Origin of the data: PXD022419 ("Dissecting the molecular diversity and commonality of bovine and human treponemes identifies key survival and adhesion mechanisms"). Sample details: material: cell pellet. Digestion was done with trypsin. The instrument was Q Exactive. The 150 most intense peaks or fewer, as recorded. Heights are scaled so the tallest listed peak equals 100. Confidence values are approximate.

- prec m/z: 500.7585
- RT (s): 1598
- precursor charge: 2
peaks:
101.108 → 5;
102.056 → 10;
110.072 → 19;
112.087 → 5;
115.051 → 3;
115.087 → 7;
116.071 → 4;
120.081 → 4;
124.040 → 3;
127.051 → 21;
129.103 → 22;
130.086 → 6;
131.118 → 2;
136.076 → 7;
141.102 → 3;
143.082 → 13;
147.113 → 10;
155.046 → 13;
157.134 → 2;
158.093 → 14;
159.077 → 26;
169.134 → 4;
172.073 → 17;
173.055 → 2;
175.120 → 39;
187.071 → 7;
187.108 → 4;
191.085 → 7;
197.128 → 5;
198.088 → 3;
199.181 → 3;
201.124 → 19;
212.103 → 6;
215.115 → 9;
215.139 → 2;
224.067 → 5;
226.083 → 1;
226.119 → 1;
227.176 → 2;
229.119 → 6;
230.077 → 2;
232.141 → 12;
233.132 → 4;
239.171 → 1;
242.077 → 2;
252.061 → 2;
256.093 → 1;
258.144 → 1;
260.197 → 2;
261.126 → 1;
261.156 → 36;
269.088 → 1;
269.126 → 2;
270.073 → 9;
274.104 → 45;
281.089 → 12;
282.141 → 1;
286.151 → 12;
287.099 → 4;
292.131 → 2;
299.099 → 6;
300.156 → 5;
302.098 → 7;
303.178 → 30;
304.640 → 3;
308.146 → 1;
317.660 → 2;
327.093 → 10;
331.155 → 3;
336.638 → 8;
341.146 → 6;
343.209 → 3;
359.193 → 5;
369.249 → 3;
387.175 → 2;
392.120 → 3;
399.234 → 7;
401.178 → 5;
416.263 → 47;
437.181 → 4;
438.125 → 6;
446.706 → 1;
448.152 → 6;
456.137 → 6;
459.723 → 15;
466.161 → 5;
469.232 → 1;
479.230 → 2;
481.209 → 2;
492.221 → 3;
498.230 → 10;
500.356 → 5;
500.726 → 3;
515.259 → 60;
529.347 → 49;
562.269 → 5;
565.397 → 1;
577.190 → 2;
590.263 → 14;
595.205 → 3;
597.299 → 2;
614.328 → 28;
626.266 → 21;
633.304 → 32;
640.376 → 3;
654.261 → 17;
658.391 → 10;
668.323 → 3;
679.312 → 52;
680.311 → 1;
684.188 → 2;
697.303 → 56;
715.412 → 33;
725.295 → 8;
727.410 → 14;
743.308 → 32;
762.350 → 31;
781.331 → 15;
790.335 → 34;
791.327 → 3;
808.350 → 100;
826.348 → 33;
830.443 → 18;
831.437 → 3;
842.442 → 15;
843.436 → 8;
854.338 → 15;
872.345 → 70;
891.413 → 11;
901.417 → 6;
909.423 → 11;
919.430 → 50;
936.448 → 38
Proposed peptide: SADIVPNER
Confidence: very high, 99%
PTMs: none | Elemental formula: C41H69N13O16 | Precursor mass error: +3.9 ppm | Bond coverage: 5 of 8 | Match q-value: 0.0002 | Order not fixed by the main ion series: S1-A2, P6-E8
Annotation:
m/z 515.259: y4
m/z 274.104: b3
m/z 175.120: y1
m/z 614.328: y5
m/z 159.077: b2
m/z 842.442: y7
m/z 158.093: y1-NH3
m/z 727.410: y6
m/z 286.151: y2-H2O
m/z 102.056: imm(E)
m/z 498.230: y4-NH3
m/z 112.087: imm(R-NH3)
m/z 401.178: y3-NH3
m/z 597.299: y5-NH3
m/z 256.093: b3-H2O
Likely co-fragmented peptide: GNDGEIIAGR, 2+, precursor 501.26. Ions: b2 172.073, y2 232.141, b3 287.099, y3 303.178, y4 416.263, y5 529.347, y6 658.391, y7 715.412, y8 830.443